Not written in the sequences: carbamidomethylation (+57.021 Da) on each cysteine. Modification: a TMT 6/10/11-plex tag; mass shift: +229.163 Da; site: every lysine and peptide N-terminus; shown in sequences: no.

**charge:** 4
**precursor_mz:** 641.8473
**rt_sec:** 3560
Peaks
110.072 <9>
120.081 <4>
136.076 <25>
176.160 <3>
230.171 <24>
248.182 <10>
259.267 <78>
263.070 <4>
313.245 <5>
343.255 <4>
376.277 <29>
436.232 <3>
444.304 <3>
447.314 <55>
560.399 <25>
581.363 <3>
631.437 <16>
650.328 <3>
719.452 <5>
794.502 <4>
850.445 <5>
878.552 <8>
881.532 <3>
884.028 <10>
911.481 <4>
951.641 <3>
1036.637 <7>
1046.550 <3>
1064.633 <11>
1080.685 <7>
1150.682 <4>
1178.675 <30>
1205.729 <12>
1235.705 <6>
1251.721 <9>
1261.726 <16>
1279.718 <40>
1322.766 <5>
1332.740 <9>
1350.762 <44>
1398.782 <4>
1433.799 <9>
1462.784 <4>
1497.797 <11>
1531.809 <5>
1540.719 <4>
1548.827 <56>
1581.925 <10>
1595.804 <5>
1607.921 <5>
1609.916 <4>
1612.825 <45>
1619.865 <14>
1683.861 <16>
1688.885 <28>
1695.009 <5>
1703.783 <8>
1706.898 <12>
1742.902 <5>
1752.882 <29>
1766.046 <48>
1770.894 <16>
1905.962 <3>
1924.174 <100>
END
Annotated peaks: 376.277 y1; 447.314 y2; 560.399 y3; 631.437 y4; 794.502 y5; 881.532 y6; 878.552 b3; 1064.633 b4; 1178.675 b5; 1279.718 b6; 1350.762 b7; 1497.797 b8; 1612.825 b9; 1683.861 b10; 1770.894 b11; 1332.740 b7-H2O; 1433.799 b8-CH4SO; 1548.827 b9-CH4SO; 1595.804 b9-NH3; 1619.865 b10-CH4SO; 1706.898 b11-CH4SO; 1752.882 b11-H2O; 1036.637 a4; 1150.682 a5; 1251.721 a6; 1322.766 a7; 1742.902 a11; 263.070 int(M[+15.9949]D); 136.076 imm Y; 230.171 whole tag
Best candidate: YKQWNTAM[+15.9949]DASYAIAK, firm
Formula: C108[13C]12H185N24[15N]3O32S
Monoisotopic mass: 2563.3713 Da
Precursor error: -4.4 ppm
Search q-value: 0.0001
Another precursor seems to contribute: LTHTGDGYSLVDFNR, 3+, precursor 642.00. Ions: 436.232 y3; 444.304 b2; 581.363 b3; 650.328 y5; 850.445 y7; 911.481 b7

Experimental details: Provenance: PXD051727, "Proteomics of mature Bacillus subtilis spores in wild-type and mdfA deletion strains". The biological material was derived from Bacillus subtilis PY79. Experimental condition: strain: PY79; material: mature spores; extract: high pH reversed-phase peptide fraction; fraction: 6. Cleavage enzyme: trypsin. Spectrometer: Orbitrap Fusion.